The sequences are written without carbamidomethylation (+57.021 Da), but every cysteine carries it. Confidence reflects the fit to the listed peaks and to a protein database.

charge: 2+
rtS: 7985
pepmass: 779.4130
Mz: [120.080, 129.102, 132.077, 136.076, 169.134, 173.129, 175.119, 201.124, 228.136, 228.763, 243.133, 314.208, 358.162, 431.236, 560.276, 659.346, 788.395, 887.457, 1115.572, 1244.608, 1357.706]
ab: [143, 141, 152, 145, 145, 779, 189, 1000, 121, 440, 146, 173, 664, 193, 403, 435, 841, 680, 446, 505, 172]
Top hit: SILEDLVEVEQQR
Match confidence: almost certain
Theoretical neutral mass: 1556.8046 Da | From protein: Signal recognition particle subunit SRP72 (srpa-72, P91240) | Protein's organism: Caenorhabditis elegans | Measured neutral mass: 1556.811 Da | Order not shown by the fragments: S1-I2, D5-L6
Annotation: a2+ at 173.129, y1+ at 175.119, b2+ at 201.124, int. LE at 243.133, b3+ at 314.208, int. LED at 358.162, y3+ at 431.236, y4+ at 560.276, y5+ at 659.346, y6+ at 788.395, y7+ at 887.457, y9+ at 1115.572, y10+ at 1244.608, y11+ at 1357.706

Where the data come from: The material is from Caenorhabditis elegans. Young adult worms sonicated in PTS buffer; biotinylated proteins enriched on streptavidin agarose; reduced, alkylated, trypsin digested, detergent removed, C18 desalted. The sample: material: whole animals, neuronal proteins labelled by TurboID; genotype: pan-neuronal pkc-1(A160E) gain of function; pan-neuronal TurboID; time: young adult; extract: streptavidin-enriched proteins, total peptides. Peptides were produced with trypsin as the protease. These are HCD spectra acquired on Q Exactive HF.